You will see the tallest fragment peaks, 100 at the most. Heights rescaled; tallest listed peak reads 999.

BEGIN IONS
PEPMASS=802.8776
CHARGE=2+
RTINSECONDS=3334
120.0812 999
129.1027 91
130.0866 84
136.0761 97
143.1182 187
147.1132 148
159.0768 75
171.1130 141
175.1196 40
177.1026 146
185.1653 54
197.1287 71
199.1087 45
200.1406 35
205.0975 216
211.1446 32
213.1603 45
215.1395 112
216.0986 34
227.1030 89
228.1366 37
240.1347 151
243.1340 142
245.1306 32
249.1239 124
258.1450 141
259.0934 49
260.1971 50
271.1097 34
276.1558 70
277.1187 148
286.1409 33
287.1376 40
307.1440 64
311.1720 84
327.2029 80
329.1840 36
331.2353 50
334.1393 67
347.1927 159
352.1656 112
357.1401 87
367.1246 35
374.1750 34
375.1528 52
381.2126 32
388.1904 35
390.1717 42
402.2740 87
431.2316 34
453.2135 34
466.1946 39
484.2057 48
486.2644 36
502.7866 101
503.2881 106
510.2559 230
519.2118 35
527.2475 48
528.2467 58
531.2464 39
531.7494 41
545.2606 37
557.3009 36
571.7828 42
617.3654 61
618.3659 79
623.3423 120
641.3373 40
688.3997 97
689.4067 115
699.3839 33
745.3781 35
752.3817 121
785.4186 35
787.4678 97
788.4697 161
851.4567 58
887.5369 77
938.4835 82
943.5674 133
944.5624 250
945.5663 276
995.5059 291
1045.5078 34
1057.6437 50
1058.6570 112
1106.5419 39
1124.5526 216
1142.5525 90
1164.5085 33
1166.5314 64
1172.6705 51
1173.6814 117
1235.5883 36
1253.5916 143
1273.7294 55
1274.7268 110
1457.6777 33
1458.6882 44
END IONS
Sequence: FGFEEGSVELYAEK
P(correct): 0.99
Alternatives: none in contention
Molecular formula: C74H105N15O25
Monoisotopic mass: 1603.7406 Da
Precursor error: +0.0 ppm
Explained intensity: 41%
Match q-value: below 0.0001
Identified fragments:
- y1, 147.11
- y2, 276.16
- y3, 347.19
- y4, 510.26
- y5, 623.34
- y6, 752.38
- y7, 851.46
- y8, 938.48
- y9, 995.51
- y10, 1124.55
- y11, 1253.59
- y13, 1457.68
- b2, 205.10
- b3, 352.17
- y1-H2O, 129.10
- y1-NH3, 130.09
- y2-H2O, 258.15
- y3-H2O, 329.18
- y10-H2O, 1106.54
- y11-H2O, 1235.59
- a2, 177.10
- internal GFE, 334.14
- imm F, 120.08
- imm Y, 136.08
- y13 M+1, 1458.69

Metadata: Apparently 1 µg total protein injected on a Q Exactive with a 12 cm column at room temperature; acetic acid may have been used in extraction. The peptides result from digestion with trypsin. Frag. method: HCD.